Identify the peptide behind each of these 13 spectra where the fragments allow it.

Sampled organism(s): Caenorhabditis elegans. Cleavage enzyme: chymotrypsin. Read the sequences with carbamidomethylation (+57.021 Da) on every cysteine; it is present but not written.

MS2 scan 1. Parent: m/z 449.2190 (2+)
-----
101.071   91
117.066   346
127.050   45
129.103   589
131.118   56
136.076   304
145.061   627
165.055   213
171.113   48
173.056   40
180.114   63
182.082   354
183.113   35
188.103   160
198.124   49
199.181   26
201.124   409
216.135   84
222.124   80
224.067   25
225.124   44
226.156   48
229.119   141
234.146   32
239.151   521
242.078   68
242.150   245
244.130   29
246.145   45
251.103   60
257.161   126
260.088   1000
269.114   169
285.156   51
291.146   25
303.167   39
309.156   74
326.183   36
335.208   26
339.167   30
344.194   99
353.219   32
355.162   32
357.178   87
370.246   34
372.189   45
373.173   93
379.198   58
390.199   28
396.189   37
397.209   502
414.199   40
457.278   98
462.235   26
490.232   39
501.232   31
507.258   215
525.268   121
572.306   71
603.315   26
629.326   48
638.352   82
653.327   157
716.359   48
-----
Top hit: SGDLQKSY
Reliability: 99%
Cleavages seen: 6 of 7 | Residues the ladder does not order: S1-G2
Fragment ions:
101.071,immonium Q
117.066,a2
127.050,b2-H2O
136.076,immonium Y
145.061,b2
173.056,int. GD
182.082,y1
198.124,int. KS-H2O
201.124,int. DL-CO
216.135,int. KS
229.119,int. DL
242.078,b3-H2O
242.150,int. LQ
251.103,y2-H2O
257.161,int. QK
260.088,b3
269.114,y2
326.183,int. QKS-H2O
344.194,int. QKS
355.162,b4-H2O
357.178,int. DLQ
370.246,int. LQK
373.173,b4
379.198,y3-H2O
397.209,y3
414.199,int. GDLQ
457.278,int. LQKS
501.232,b5
507.258,y4-H2O
525.268,y4
629.326,b6
638.352,y5
716.359,b7

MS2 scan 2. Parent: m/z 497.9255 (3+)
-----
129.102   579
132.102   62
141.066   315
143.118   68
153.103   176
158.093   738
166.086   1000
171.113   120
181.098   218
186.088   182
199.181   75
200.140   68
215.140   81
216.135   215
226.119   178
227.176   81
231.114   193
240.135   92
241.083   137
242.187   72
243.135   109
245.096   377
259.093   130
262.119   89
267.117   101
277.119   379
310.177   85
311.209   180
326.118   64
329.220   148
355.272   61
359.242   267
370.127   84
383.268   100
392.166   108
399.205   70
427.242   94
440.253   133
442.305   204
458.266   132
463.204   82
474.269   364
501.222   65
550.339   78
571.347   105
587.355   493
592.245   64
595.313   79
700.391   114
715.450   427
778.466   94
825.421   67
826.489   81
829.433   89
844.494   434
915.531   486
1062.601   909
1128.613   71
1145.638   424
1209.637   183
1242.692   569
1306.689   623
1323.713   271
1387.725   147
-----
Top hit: NAPM[+15.9949]FAEKIDRAL
Reliability: 99%
Cleavages seen: 10 of 12 | Residues the ladder does not order: N1-A2, R11-A12
Fragment ions:
132.102,y1
158.093,a2
186.088,b2
359.242,y3
392.166,int. PM[+15.9949]F
458.266,y8^2
463.204,int. APM[+15.9949]F
474.269,y4
587.355,y5
592.245,int. PM[+15.9949]FAE
715.450,y6
826.489,y7-H2O
844.494,y7
915.531,y8
1062.601,y9
1145.638,y10-CH4SO
1209.637,y10
1242.692,y11-CH4SO
1306.689,y11

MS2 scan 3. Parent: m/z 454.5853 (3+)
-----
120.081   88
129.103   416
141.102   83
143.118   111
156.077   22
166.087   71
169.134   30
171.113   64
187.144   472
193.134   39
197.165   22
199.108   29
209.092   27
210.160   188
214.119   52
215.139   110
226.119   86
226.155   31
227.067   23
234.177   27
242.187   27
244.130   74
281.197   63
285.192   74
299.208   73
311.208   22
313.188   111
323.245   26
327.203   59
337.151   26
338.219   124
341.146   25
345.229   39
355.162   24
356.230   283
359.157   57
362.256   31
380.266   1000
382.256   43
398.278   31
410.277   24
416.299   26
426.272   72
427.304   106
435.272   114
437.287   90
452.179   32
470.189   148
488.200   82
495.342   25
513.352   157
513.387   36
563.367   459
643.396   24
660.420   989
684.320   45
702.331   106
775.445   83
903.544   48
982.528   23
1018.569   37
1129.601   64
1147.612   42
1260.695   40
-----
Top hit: TLEDKDPKRLF
Reliability: 99%
Cleavages seen: 9 of 10 | Residues the ladder does not order: R9-L10
Fragment ions:
120.081,immonium F
166.087,y1
187.144,a2
215.139,b2
359.157,int. DKD
382.256,int. PKR
435.272,y3
488.200,int. EDKD
495.342,int. PKRL
563.367,y4
643.396,y5-NH3
660.420,y5
684.320,b6-H2O
702.331,b6
775.445,y6
903.544,y7
1018.569,y8
1129.601,y9-H2O
1147.612,y9
1260.695,y10

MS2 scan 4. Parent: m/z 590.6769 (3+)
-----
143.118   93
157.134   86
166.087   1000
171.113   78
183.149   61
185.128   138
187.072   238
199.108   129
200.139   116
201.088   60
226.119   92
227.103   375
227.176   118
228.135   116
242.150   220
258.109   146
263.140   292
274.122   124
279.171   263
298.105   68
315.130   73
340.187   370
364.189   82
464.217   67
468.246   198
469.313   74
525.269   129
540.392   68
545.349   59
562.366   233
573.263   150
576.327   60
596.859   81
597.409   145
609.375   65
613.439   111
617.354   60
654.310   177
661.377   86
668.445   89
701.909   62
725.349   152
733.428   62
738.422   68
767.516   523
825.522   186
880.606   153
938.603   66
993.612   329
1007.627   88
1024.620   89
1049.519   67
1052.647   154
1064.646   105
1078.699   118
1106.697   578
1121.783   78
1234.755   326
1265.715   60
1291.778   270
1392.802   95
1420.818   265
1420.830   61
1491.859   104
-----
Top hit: VAKKIQVPELQGEALF
Reliability: 99%
Cleavages seen: 11 of 15 | Residues the ladder does not order: V1-A2, K3-I5, P8-E9
Fragment ions:
143.118,a2
157.134,int. AL-CO
166.087,y1
171.113,b2
185.128,int. AL
187.072,int. GE
199.108,int. PE-CO
200.139,int. AK
201.088,int. EA
227.103,int. PE
228.135,int. QV
242.150,int. IQ
258.109,int. GEA
279.171,y2
315.130,int. QGE
340.187,int. PEL
468.246,int. PELQ
469.313,int. KIQV
525.269,int. PELQG
540.392,b5
654.310,int. PELQGE
668.445,b6
701.909,b13-H2O^2
767.516,b7
993.612,b9
1078.699,a10
1106.697,b10
1234.755,b11
1291.778,b12
1420.818,b13
1491.859,b14

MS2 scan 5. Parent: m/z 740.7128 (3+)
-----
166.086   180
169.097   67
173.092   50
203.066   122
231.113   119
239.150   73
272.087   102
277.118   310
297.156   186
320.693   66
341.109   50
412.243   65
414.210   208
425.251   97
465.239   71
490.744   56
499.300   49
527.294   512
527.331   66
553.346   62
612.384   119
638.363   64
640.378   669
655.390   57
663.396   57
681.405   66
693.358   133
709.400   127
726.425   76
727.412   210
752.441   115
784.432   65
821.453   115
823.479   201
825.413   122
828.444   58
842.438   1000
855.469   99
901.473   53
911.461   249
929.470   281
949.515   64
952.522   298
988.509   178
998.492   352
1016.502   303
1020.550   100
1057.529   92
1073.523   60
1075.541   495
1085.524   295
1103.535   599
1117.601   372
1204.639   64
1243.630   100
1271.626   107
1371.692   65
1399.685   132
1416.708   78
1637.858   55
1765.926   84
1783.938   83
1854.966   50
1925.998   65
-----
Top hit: RQELLSDSSSPAQKKQAAEF
Reliability: 99%
Cleavages seen: 17 of 19 | Residues the ladder does not order: R1-E3
Fragment ions:
166.086,y1
169.097,int. PA
203.066,int. SD
277.118,y2-H2O
297.156,int. PAQ
320.693,b5^2
414.210,b3
425.251,int. PAQK
465.239,b8^2
499.300,a4
527.294,b4
553.346,int. PAQKK
612.384,a5
640.378,b5
681.405,int. PAQKKQ
693.358,y6
709.400,b6-H2O
727.412,b6
821.453,y7
825.413,b7-NH3
828.444,b15^2
842.438,b7
901.473,a8
911.461,b8-H2O
929.470,b8
949.515,y8
988.509,a9
998.492,b9-H2O
1016.502,b9
1020.550,y9
1075.541,a10
1085.524,b10-H2O
1103.535,b10
1117.601,y10
1204.639,y11
1243.630,a12
1271.626,b12
1371.692,a13
1399.685,b13
1637.858,b15-H2O
1765.926,b16-H2O
1783.938,b16
1854.966,b17
1925.998,b18

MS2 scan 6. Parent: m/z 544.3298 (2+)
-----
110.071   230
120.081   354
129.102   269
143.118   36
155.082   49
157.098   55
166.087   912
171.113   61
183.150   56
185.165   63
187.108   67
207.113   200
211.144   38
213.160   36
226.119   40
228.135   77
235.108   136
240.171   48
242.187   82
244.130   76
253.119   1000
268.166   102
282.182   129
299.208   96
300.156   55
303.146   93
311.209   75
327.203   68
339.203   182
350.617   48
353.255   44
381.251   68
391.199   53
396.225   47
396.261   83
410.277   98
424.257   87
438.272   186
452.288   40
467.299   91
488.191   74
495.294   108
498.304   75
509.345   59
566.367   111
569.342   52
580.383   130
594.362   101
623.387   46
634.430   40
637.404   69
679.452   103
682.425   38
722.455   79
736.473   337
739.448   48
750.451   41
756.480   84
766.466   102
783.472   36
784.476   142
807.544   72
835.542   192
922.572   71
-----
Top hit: LKGPIAVGVSF
Reliability: 99%
Cleavages seen: 9 of 10 | Residues the ladder does not order: L1-K2
Fragment ions:
120.081,immonium F
129.102,int. VG-CO
143.118,int. AV-CO
155.082,int. GP
157.098,int. VG
166.087,y1
171.113,int. AV
183.150,int. PI-CO
187.108,int. VS
211.144,int. PI
226.119,int. GVS-H2O
228.135,int. AVG
235.108,y2-H2O
242.187,b2
244.130,int. GVS
253.119,y2
268.166,int. GPI
282.182,b3-NH3
299.208,b3
327.203,int. AVGV
339.203,int. GPIA
381.251,int. PIAV
391.199,y4-H2O
396.261,b4
438.272,int. PIAVG
509.345,b5
580.383,b6
679.452,b7
736.473,b8
807.544,a9
835.542,b9
922.572,b10

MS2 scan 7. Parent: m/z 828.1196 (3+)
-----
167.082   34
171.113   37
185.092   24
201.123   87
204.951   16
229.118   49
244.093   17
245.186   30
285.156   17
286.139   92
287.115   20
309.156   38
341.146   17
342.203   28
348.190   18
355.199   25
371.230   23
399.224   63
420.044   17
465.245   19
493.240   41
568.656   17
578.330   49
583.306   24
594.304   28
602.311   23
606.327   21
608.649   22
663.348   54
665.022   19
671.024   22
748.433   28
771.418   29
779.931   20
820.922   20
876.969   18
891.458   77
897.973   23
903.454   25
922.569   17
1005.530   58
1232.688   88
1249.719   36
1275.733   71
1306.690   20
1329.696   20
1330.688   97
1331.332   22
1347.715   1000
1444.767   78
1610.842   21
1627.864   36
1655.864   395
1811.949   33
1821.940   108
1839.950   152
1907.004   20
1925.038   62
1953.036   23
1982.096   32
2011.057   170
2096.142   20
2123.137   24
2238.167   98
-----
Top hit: DQLRQLPRPQDPPNPSIGIDLL
Reliability: 99%
Cleavages seen: 12 of 21 | Residues the ladder does not order: D1-Q2, L3-Q10
Fragment ions:
167.082,int. PS-H2O
171.113,int. IG
185.092,int. PS
201.123,int. SI
229.118,int. ID
244.093,b2
245.186,y2
286.139,int. GID
309.156,int. PPN
341.146,int. PQD
342.203,y3-H2O
355.199,int. PSIG
371.230,int. SIGI
399.224,int. IGID
493.240,int. PPNPS
583.306,int. PSIGID
594.304,int. PRPQD
606.327,int. PPNPSI
771.418,b13^2
876.969,b15^2
1005.530,b18^2
1232.688,b10
1329.696,b11-H2O
1330.688,b11-NH3
1347.715,b11
1444.767,b12
1627.864,a14
1655.864,b14
1811.949,a16
1821.940,b16-H2O
1839.950,b16
1925.038,a17
1953.036,b17
2123.137,b19
2238.167,b20

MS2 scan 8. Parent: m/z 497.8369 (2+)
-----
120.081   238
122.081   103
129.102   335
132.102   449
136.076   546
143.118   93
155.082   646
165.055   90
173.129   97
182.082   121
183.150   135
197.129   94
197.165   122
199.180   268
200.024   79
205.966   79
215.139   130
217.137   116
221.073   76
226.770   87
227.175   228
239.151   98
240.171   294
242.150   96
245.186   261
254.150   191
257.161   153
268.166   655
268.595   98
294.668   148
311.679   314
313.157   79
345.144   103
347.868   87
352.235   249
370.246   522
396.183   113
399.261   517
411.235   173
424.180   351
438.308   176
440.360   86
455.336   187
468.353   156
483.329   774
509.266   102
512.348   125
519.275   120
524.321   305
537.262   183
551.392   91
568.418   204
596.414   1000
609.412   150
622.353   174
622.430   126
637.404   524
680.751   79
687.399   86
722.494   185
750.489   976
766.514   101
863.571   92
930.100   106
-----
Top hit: GAKILIPGIL
Reliability: 99%
Cleavages seen: 6 of 9 | Residues the ladder does not order: G1-K3, P7-G8
Fragment ions:
132.102,y1
227.175,y2-H2O
239.151,b3-H2O
245.186,y2
257.161,b3
268.166,int. IPG
352.235,b4-H2O
370.246,b4
399.261,y4
455.336,a5
468.353,int. KILI
483.329,b5
512.348,y5
568.418,a6
596.414,b6
722.494,a8
750.489,b8
863.571,b9

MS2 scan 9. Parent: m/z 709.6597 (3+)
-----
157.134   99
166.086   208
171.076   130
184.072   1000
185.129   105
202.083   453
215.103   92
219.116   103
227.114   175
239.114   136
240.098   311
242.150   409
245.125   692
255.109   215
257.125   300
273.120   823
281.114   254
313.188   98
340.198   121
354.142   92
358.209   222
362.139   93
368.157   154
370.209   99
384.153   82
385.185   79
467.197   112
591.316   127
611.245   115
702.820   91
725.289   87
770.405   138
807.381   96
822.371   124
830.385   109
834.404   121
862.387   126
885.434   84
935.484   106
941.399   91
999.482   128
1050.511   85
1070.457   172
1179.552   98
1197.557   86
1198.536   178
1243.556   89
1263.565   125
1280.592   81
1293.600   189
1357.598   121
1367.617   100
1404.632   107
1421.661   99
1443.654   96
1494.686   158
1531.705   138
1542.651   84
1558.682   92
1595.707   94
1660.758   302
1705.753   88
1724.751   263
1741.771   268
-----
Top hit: GSGAIQQQNEDKSEKM[+15.9949]VDF
Reliability: 90%
Cleavages seen: 8 of 18 | Residues the ladder does not order: G1-G3, E10-D11, K12-V17
Fragment ions:
166.086,y1
184.072,b3-H2O
202.083,b3
242.150,int. GAI
245.125,a4
255.109,b4-H2O
273.120,b4
281.114,y2
313.188,int. AIQ
362.139,int. M[+15.9949]VD
370.209,int. IQQ
385.185,int. QQQ
591.316,y5-CH4SO
862.387,y14-H2O^2
935.484,y8-CH4SO
999.482,y8
1050.511,y9-CH4SO
1179.552,y10-CH4SO
1243.556,y10
1293.600,y11-CH4SO
1357.598,y11
1421.661,y12-CH4SO
1595.707,y13-H2O
1724.751,y14-NH3
1741.771,y14

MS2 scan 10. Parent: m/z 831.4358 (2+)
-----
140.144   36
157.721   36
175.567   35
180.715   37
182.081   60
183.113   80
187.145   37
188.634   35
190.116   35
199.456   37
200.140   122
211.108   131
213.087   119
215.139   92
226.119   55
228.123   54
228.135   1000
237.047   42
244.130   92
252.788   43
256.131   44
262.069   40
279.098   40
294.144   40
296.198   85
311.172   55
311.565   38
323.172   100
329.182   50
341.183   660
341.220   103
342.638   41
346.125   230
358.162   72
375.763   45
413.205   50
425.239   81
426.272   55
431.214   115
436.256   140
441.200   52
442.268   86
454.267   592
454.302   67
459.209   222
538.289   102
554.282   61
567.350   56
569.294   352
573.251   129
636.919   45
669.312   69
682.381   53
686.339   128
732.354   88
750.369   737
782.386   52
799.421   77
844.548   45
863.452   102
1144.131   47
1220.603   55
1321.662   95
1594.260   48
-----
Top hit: INITEDIIPDKIDY
Reliability: 99%
Cleavages seen: 8 of 13 | Residues the ladder does not order: I1-N2, E5-D6, P9-D10, K11-D13
Fragment ions:
182.081,y1
187.145,int. IT-CO
200.140,a2
211.108,b2-NH3
213.087,int. PD
215.139,int. IT
228.135,b2
244.130,int. DK
279.098,y2-H2O
311.172,int. NIT-H2O
329.182,int. NIT
341.183,int. PDK
341.220,b3
346.125,int. TED
358.162,int. EDI
425.239,b4-NH3
442.268,b4
454.267,int. IPDK
459.209,int. ITED
538.289,y4
554.282,b5-NH3
569.294,int. PDKID
669.312,b6-NH3
686.339,b6
732.354,y6-H2O
750.369,y6
799.421,b7
863.452,y7
1220.603,y10
1321.662,y11

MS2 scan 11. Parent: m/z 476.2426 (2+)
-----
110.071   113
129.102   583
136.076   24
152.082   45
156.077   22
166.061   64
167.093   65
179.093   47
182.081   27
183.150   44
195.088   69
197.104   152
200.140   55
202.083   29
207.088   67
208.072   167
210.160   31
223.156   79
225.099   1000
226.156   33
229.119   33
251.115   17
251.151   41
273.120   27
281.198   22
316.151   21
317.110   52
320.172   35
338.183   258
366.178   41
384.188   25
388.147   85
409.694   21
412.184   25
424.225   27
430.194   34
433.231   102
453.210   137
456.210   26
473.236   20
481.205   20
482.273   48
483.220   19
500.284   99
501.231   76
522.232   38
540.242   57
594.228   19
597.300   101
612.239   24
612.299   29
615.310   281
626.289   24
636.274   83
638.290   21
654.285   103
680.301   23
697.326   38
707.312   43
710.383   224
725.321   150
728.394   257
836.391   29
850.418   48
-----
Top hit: TEKAPKDY
Reliability: 40%
Fragment ions:
136.076,immonium Y
182.081,y1
850.418,y7

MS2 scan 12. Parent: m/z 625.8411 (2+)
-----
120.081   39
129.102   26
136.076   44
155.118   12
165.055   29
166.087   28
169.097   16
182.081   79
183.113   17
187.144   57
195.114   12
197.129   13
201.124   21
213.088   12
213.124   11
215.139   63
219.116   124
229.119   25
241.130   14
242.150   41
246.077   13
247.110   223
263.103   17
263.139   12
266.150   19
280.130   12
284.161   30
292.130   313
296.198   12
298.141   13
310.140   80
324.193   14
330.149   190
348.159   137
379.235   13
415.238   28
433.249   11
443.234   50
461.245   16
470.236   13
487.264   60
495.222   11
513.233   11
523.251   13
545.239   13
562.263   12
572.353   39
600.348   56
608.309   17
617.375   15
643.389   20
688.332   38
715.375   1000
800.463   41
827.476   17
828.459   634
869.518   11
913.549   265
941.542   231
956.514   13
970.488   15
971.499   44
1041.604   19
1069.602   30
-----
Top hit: TRSAAIDLIQY
Reliability: 99%
Cleavages seen: 6 of 10 | Residues the ladder does not order: T1-A5
Fragment ions:
136.076,immonium Y
182.081,y1
201.124,int. ID-CO
229.119,int. ID
241.130,b2-NH3
242.150,int. IQ
292.130,y2-H2O
310.140,y2
470.236,b5-NH3
487.264,b5
572.353,a6
600.348,b6
715.375,b7
800.463,a8
828.459,b8
913.549,a9
941.542,b9
1041.604,a10
1069.602,b10

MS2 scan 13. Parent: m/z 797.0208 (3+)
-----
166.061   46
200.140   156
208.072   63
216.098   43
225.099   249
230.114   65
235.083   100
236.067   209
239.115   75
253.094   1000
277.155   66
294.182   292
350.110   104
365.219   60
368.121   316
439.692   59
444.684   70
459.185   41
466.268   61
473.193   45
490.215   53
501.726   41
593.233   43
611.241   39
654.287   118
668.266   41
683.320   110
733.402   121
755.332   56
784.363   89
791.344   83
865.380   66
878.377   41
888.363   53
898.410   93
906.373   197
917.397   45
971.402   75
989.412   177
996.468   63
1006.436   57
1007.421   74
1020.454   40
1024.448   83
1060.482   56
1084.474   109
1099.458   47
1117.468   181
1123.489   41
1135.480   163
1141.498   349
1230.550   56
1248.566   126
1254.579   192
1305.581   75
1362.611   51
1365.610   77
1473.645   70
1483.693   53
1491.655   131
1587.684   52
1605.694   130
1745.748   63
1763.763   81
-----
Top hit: DHDKDGTHTQLGGENTGCTAKF
Reliability: 99%
Cleavages seen: 17 of 21 | Residues the ladder does not order: D1-H2, K4-D5, T7-H8, K21-F22
Fragment ions:
200.140,int. AK
216.098,int. NT
225.099,a2
230.114,int. TQ
235.083,b2-H2O
239.115,int. TH
253.094,b2
277.155,y2-NH3
294.182,y2
350.110,b3-H2O
365.219,y3
368.121,b3
444.684,b8-H2O^2
466.268,y4
593.233,b5-H2O
611.241,b5
668.266,b6
683.320,y6
784.363,y7
791.344,p-NH3^3
878.377,a8
888.363,b8-H2O
898.410,y8
906.373,b8
989.412,b9-H2O
1007.421,b9
1060.482,y20-NH3^2
1084.474,y10
1117.468,b10-H2O
1123.489,y11-H2O
1135.480,b10
1141.498,y11
1230.550,b11-H2O
1248.566,b11
1254.579,y12
1305.581,b12
1362.611,b13
1365.610,y13-NH3
1473.645,b14-H2O
1483.693,y14
1491.655,b14
1587.684,b15-H2O
1605.694,b15
1745.748,b17-H2O
1763.763,b17